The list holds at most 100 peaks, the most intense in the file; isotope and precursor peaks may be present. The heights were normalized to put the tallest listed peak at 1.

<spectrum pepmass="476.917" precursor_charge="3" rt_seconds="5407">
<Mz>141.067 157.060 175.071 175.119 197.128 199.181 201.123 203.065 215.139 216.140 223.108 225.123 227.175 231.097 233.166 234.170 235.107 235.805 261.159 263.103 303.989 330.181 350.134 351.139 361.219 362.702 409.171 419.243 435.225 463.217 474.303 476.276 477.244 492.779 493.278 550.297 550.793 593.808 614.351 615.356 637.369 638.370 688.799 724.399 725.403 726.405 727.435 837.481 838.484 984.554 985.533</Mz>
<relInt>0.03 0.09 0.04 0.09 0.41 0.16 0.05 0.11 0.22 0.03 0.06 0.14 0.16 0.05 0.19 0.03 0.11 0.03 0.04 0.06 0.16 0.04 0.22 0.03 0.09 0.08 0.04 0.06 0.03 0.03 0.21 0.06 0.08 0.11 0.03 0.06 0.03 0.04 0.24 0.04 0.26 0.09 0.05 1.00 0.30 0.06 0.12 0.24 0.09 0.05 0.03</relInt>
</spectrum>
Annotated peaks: {"175.071": "internal SD-28", "175.119": "y1", "201.123": "internal LS", "203.065": "internal SD", "215.139": "a2", "216.140": "a2 M+1", "225.123": "b2-18", "233.166": "internal FI-28", "234.170": "internal FI-28 M+1", "235.107": "internal DF-28", "261.159": "internal FI", "263.103": "internal DF", "350.134": "internal SDF", "351.139": "internal SDF M+1", "361.219": "y2", "362.702": "y5^2+", "419.243": "y6^2+", "463.217": "internal LSDF", "474.303": "y3", "492.779": "y7^2+", "493.278": "y7^2+ M+1", "550.297": "y8^2+", "593.808": "y9^2+", "637.369": "y4", "638.370": "y4 M+1", "724.399": "y5", "725.403": "y5 M+1", "726.405": "y5 M+2", "837.481": "y6", "838.484": "y6 M+1", "984.554": "y7"}
Peptide: ELSDFISYLK(cm)R [0.75]
Neutral mass: 1427.729 Da

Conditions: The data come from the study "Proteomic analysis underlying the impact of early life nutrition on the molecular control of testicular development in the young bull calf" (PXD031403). Biological source: Bos taurus. The sample: material: testes parenchyma. Enzymatic digestion was performed using trypsin. Instrument used: Q Exactive. Fragmentation used: HCD.